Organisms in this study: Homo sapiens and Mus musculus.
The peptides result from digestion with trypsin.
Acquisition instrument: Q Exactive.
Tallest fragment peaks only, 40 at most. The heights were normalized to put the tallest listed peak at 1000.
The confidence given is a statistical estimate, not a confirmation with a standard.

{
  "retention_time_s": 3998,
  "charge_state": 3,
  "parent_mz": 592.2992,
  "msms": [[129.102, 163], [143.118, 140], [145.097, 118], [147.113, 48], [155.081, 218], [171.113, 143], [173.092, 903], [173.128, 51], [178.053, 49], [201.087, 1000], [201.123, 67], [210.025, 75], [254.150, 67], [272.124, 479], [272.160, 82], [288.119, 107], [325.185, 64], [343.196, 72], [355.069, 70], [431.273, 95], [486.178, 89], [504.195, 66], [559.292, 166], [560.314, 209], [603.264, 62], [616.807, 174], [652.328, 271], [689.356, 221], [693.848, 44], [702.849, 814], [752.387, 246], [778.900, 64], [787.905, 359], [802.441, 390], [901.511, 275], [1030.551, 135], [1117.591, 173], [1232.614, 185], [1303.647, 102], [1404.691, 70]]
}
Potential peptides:
1. AEAVTADSEVLEERQK - high, 99%
Modifications: none
Chemical formula: C73H123N21O30
Precursor mass error: +0.7 ppm
Explained intensity: 90%
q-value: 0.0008
Protein match: Complex I assembly factor TIMMDC1, mitochondrial (TIMMDC1, Q9NPL8)
Species: Homo sapiens
Measured neutral mass: 1773.876 Da
Residues the ladder does not order: A1-E2, R14-Q15
Matched peaks:
y1-H2O 129.102
internal AV-CO 143.118
y1 147.113
internal AV 171.113
a2 173.092
internal VT-CO 173.128
b2 201.087
internal VT 201.123
internal AVT-H2O 254.150
b3 272.124
internal AVT 272.160
internal TAD 288.119
internal AVTA 343.196
y3 431.273
y9^2 559.292
y4 560.314
y10^2 616.807
y11^2 652.328
y5 689.356
y12-H2O^2 693.848
y12^2 702.849
y13^2 752.387
y14-H2O^2 778.900
y14^2 787.905
y6 802.441
y7 901.511
y8 1030.551
y9 1117.591
y10 1232.614
y11 1303.647
y12 1404.691